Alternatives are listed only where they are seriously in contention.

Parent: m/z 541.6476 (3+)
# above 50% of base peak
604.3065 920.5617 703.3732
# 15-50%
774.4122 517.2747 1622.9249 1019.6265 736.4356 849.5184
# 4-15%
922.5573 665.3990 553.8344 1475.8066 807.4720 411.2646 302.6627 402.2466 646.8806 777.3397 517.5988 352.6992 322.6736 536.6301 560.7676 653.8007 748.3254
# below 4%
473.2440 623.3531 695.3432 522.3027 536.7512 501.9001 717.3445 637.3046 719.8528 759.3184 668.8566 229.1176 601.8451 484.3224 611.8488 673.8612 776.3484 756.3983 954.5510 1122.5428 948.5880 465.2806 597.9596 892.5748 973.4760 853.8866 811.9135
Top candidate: TLHIK[+72.0211]ALAVSDLNR
Reliability: favoured
Alternative assignments: none
Fragment ions:
- internal DL, 229.1176
- y(3), 402.2466
- b(4), 465.2806
- y(4), 517.2747
- internal HIK[+72.0211]A, 522.3027
- b(10) 2+, 553.8344
- y(5), 604.3065
- b(5), 665.3990
- y(6), 703.3732
- b(6), 736.4356
- y(7)-H2O, 756.3983
- y(7), 774.4122
- b(7), 849.5184
- b(8), 920.5617
- b(9), 1019.6265
- precursor, 1622.9249

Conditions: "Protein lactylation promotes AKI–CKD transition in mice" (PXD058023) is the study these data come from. The material is from Mus musculus. Recorded for this sample: material: kidney. Enzymatic digestion was performed using trypsin. Instrument | timsTOF Pro. Where isotope peaks gave a fragment's charge, it was converted to its singly charged m/z.